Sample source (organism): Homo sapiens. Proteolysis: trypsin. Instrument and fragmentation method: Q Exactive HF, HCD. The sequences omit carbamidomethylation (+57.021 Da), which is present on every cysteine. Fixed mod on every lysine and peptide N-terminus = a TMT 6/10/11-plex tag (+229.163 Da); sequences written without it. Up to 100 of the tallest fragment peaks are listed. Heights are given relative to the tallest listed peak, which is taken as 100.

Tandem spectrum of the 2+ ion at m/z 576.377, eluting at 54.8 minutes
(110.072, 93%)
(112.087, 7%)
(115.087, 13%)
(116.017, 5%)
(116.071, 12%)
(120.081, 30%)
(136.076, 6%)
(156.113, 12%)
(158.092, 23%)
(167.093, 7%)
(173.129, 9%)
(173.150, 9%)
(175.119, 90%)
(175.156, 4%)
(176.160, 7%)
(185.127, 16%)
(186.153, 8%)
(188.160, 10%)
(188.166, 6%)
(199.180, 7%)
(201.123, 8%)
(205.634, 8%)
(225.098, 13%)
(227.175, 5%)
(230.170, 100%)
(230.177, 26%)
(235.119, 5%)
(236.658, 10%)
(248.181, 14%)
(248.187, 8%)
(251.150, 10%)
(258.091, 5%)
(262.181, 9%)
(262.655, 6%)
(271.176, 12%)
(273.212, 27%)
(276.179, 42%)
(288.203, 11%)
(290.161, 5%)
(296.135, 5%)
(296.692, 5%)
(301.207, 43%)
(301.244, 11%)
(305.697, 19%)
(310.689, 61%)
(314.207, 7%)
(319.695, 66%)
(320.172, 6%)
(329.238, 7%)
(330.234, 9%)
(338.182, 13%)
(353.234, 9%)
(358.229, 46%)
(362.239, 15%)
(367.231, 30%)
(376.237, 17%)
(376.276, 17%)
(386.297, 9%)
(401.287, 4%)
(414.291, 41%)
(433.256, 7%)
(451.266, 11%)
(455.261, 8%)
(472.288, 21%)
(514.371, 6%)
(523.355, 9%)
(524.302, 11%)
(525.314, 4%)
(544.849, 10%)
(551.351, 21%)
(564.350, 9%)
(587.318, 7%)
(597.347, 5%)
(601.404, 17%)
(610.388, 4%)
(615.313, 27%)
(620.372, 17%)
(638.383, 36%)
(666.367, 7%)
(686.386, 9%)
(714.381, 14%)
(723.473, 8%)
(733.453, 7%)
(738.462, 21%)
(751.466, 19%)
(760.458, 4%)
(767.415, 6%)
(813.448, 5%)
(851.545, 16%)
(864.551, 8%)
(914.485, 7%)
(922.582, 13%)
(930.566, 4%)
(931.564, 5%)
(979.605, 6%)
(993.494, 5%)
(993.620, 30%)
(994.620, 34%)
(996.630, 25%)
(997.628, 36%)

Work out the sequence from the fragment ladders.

Given a precursor m/z of 576.377 and a charge of 2+, the neutral mass equals 1150.739 Da.

y series, C-terminal end first, starting from the mass of water plus a proton (19.018):
y1 175.119: +156.101 = R
y2 288.203: +113.084 = L/I
y3 401.287: +113.084 = L/I
y4 514.371: +113.084 = L/I
y5 601.404: +87.033 = S
y6 738.462: +137.058 = H
y7 851.545: +113.083 = L/I
Last y ion to MH+: 300.20 = A with the terminal +229.16

The b ions, taken from the N-terminus, build up from a proton (1.007):
b1 301.207: +300.200 = A with the terminal +229.16
b2 414.291: +113.084 = L/I
b3 551.351: +137.060 = H
b4 638.383: +87.032 = S
b5 751.466: +113.083 = L/I
b6 864.551: +113.085 = L/I
End of the b ladder to MH+ - H2O: 269.19 = a gap consistent with L/I + R

ALHSLLLR matches; calculated mass 1150.739 Da. The ladders do not distinguish L from I.

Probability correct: 0.99
Annotated peaks: 110.072 (Imm-H), 112.087 (Imm-R-NH3), 158.092 (y1-NH3), 173.129 (int. SL-CO), 175.119 (y1), 199.180 (int. LL-CO), 201.123 (int. SL), 225.098 (int. HS), 227.175 (int. LL), 230.170 (cleaved tag), 251.150 (int. LH), 271.176 (y2-NH3), 273.212 (a1), 288.203 (y2), 301.207 (b1), 310.689 (b4-H2O++), 314.207 (int. SLL), 319.695 (b4++), 320.172 (int. LHS-H2O), 338.182 (int. LHS), 367.231 (b5-H2O++), 376.237 (b5++), 386.297 (a2), 401.287 (y3), 414.291 (b2), 451.266 (int. LHSL), 514.371 (y4), 523.355 (a3), 551.351 (b3), 601.404 (y5), 610.388 (a4), 620.372 (b4-H2O), 638.383 (b4), 723.473 (a5), 733.453 (b5-H2O), 738.462 (y6), 751.466 (b5), 851.545 (y7), 864.551 (b6)